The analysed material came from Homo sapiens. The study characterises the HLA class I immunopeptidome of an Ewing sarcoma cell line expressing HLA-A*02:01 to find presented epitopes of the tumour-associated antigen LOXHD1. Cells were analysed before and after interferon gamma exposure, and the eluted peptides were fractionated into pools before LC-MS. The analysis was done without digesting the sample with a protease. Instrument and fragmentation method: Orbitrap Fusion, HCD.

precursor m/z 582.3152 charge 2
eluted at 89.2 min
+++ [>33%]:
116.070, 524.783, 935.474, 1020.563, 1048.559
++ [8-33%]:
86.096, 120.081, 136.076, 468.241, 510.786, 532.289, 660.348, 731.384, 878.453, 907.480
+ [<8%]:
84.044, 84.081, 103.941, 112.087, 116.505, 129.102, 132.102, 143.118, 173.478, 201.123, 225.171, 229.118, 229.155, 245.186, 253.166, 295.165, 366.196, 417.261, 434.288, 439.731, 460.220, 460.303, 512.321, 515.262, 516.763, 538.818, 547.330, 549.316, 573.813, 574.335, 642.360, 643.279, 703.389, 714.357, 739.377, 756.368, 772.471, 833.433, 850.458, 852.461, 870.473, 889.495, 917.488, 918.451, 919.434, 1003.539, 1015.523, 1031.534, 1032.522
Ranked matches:
1) RLFDQAFGLP - 0.99
Calculated monoisotopic mass: 1162.6135 Da; Error: +2.0 ppm; Share of listed intensity explained: 81%; Backbone bonds with an ion: 7 of 9; Protein: Heat shock protein beta-1 (HSPB1, P04792); Organism: Homo sapiens; Neutral mass: 1162.616 Da
Fragment assignments: 84.044 (imm. Q-17), 86.096 (imm. L/I), 112.087 (imm. R-17), 116.070 (y(1)), 120.081 (imm. F), 229.155 (y(2)), 253.166 (b(2)-17), 366.196 (b(6)(2+)), 417.261 (b(3)), 439.731 (b(7)(2+)), 468.241 (b(8)(2+)), 515.262 (b(4)-17), 524.783 (b(9)(2+)), 532.289 (b(4)), 660.348 (b(5)), 703.389 (a(6)), 714.357 (b(6)-17), 731.384 (b(6)), 850.458 (a(7)), 878.453 (b(7)), 907.480 (a(8)), 918.451 (b(8)-17), 935.474 (b(8)), 1020.563 (a(9)), 1031.534 (b(9)-17), 1048.559 (b(9))